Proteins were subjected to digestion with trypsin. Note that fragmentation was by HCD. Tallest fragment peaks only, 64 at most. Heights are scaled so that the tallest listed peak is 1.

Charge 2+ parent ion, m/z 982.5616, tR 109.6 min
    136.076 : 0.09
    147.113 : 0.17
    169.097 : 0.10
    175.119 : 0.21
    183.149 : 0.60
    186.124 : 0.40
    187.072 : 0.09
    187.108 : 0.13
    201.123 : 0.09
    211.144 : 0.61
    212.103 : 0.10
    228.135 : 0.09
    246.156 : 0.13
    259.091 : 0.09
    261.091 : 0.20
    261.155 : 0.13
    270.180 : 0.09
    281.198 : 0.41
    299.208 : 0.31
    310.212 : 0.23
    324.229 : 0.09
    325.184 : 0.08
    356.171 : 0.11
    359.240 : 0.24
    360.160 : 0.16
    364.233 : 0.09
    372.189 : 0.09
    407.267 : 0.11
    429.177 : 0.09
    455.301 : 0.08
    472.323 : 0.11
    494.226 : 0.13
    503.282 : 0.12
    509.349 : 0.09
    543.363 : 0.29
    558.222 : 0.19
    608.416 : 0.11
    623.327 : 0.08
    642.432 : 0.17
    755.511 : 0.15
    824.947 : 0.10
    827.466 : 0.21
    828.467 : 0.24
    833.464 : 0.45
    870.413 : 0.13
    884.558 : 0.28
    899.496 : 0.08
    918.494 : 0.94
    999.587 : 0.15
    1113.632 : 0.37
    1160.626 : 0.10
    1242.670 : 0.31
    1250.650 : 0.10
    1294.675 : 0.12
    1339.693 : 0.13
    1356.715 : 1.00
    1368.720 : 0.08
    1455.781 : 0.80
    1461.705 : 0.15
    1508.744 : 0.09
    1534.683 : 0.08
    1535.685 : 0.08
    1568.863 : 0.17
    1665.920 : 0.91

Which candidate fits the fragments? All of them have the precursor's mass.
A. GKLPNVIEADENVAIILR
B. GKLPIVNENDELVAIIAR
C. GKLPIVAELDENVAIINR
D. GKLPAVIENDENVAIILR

B = GKLPIVNENDELVAIIAR. How many b and y ions does each candidate match? 8 for A, 20 for B, 10 for C and 6 for D.

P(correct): 99%
Peak labels: 169.097 b2-NH3 | 175.119 y1 | 183.149 internal-LP-CO | 186.124 b2 | 211.144 internal-LP | 246.156 y2 | 281.198 b3-H2O | 299.208 b3 | 310.212 internal-PIV | 324.229 internal-LPI | 359.240 y3 | 455.301 y4-NH3 | 472.323 y4 | 509.349 b5 | 543.363 y5 | 608.416 b6 | 642.432 y6 | 755.511 y7 | 824.947 y15-NH3^2+ | 833.464 y15^2+ | 884.558 y8 | 999.587 y9 | 1113.632 y10 | 1242.670 y11 | 1339.693 y12-NH3 | 1356.715 y12 | 1455.781 y13 | 1568.863 y14 | 1665.920 y15